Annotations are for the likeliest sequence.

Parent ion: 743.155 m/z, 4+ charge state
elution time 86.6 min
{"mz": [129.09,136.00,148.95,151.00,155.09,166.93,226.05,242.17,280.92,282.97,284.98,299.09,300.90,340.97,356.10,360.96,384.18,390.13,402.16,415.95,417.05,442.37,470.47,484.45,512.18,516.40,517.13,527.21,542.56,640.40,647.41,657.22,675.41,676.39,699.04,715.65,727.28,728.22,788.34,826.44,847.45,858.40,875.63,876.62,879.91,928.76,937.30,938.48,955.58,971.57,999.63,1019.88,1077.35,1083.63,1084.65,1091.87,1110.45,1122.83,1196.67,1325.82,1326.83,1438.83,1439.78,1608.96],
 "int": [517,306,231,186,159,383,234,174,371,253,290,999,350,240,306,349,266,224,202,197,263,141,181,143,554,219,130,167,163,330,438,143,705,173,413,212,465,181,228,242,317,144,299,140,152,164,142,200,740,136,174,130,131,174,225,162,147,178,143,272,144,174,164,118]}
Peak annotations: 955.58: y8 | 675.41: b5 | 512.18: b4 | 727.28: y6 | 640.40: y5 | 356.10: a3 | 136.00: imm(Y) | 875.63: b7 | 1325.82: y11 | 384.18: b3 | 826.44: y7 | 788.34: b6 | 390.13: y3 | 715.65: b19^3+ | 938.48: y8-NH3 | 728.22: y6 isotope | 1083.63: y9 | 1438.83: y12 | 676.39: b5 isotope | 527.21: y4 | 1439.78: y12 isotope | 542.56: y9^2+ | 1091.87: y20^2+ | 858.40: b7-NH3 | 1326.83: y11 isotope | 1196.67: y10 | 876.62: b7 isotope | 1608.96: y14
Suggested sequence: NRIQYISPGAFNGLIELKEVSLHTNR (prob. 0.99)
Formula: C132H213N39O39
Theoretical neutral mass: 2968.5883 Da
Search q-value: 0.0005
From protein: Leucine-rich repeat-containing protein 15 isoform X1 (lrrc15, A0AC58JSK9)
Protein positions: 322-347
Organism: Danio rerio
Precursor neutral mass: 2968.591 Da
Order not fixed by the main ion series: N1-I3, P8-N12, G13-L14, T24-R26

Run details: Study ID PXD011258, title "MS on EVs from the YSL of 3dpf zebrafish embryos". The biological material was derived from Danio rerio. Peptides were generated by digestion with trypsin. Setup: LTQ Orbitrap, HCD. The fragment scans are low resolution (about ±0.5 m/z).